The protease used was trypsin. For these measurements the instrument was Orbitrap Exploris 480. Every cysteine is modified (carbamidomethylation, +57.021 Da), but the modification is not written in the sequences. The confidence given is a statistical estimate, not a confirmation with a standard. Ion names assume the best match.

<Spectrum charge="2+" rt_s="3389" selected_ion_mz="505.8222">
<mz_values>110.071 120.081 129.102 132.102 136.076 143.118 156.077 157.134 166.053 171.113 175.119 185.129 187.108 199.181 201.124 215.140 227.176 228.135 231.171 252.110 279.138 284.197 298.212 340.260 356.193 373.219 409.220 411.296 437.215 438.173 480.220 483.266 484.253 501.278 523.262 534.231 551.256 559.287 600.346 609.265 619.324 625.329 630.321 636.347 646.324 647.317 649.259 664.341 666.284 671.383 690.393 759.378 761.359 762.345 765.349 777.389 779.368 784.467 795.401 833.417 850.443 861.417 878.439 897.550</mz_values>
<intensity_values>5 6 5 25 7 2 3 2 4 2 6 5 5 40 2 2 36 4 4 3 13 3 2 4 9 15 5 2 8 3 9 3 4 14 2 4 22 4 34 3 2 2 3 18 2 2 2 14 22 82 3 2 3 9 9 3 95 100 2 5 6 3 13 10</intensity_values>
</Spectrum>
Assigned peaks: 143.118: internal-AV-CO; 157.134: internal-IA-CO; 171.113: internal-AV; 175.119: y1; 185.129: internal-IA; 199.181: a2; 227.176: b2; 228.135: internal-VQ; 284.197: internal-IAV; 298.212: internal-LIA; 340.260: b3; 356.193: y3-NH3; 373.219: y3; 411.296: b4; 483.266: y4-H2O; 484.253: y4-NH3; 501.278: y4; 600.346: y5; 671.383: y6; 784.467: y7; 897.550: y8
Peptide candidates:
1. LLIAVQPTR: 0.99
PTMs: none; Molecular formula: C46H83N13O12; Calculated mass: 1009.6284 Da; Precursor error: +1.4 ppm; Explained intensity: 51%; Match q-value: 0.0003; Observed mass: 1009.630 Da; Order not fixed by the main ion series: P7-T8